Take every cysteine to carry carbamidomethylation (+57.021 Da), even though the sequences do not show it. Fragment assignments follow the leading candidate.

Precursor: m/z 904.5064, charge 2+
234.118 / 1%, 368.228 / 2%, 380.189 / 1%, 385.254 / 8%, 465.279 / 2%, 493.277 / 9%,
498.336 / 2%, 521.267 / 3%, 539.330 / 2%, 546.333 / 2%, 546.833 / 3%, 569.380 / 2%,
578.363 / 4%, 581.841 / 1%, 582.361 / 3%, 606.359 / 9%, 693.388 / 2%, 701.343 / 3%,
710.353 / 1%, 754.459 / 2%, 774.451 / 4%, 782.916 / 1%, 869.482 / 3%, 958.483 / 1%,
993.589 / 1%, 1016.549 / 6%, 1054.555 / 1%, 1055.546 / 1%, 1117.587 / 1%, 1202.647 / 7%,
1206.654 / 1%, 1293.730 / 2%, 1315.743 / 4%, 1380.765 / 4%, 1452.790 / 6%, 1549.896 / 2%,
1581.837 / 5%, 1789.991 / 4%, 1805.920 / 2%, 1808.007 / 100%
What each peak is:
- 385.254: y3
- 498.336: y4
- 569.380: y5
- 754.459: y7
- 869.482: y8
- 1016.549: y9
- 1202.647: y11
- 1315.743: y12
- 1452.790: y13
- 1581.837: y14
- 493.277: b4
- 606.359: b5
- 693.388: b6
- 1054.555: b9
- 368.228: y3-NH3
- 782.916: y14-NH3^2
- 774.451: b7-H2O
- 465.279: a4
- 578.363: a5
- 1808.007: precursor
- 380.189: int. LEH
Best candidate: LLEHLSVFDNAALPLR (confidence 99%)
Modified residues: none
Molecular formula: C83H134N22O23
Calculated mass: 1806.9992 Da
Explained intensity: 83%
Bond coverage: 11 of 15
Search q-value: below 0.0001
From protein: Cell division ATP-binding protein FtsE (ftsE, A0A0H3CBQ9)
Protein positions: 103-118
Species: Caulobacter vibrioides
Order not shown by the fragments: N10-A11, P14-R16

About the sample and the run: Sample organism: Caulobacter vibrioides NA1000. Digestion protease: trypsin. MS/MS acquired on timsTOF Pro.